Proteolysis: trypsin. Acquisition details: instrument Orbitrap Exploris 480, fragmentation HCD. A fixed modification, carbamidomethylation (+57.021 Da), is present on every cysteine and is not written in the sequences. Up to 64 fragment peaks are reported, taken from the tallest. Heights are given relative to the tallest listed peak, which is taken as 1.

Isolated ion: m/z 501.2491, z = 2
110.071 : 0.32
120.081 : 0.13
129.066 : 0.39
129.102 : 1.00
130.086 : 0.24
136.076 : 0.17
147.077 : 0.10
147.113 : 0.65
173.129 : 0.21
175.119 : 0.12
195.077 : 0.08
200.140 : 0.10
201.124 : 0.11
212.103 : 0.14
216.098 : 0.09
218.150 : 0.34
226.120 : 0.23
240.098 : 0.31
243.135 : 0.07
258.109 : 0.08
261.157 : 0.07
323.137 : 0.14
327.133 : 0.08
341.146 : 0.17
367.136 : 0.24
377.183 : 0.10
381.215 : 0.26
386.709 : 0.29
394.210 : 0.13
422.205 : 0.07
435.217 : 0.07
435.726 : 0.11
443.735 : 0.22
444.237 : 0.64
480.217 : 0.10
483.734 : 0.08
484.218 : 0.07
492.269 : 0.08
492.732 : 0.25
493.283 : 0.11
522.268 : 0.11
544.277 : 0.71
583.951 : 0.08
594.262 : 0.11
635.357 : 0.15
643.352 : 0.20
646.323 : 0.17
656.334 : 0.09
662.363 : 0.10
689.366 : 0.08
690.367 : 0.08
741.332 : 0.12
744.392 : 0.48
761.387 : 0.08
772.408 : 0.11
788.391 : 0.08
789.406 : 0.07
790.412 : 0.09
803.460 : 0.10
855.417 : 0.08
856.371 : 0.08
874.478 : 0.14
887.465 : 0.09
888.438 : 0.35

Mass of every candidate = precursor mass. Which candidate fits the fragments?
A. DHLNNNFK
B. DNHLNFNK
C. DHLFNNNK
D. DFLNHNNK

B
b and y ions that find a matching peak: 5 for A, 11 for B, 4 for C and 4 for D.

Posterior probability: 90%
Alternative assignments: EQTVYYAK [5%]
Peak annotations, assuming the first: y(1) = 147.113; y(2) = 261.157; y(4) = 522.268; y(5) = 635.357; y(6) = 772.408; y(6)(2+) = 386.709; y(7)(2+) = 443.735; b(3) = 367.136; b(4) = 480.217; b(5) = 594.262; b(6) = 741.332; y(1)-H2O = 129.102; y(1)-NH3 = 130.086; y(7)-NH3(2+) = 435.217; prec-NH3(2+) = 492.732; imm H = 110.071; imm F = 120.081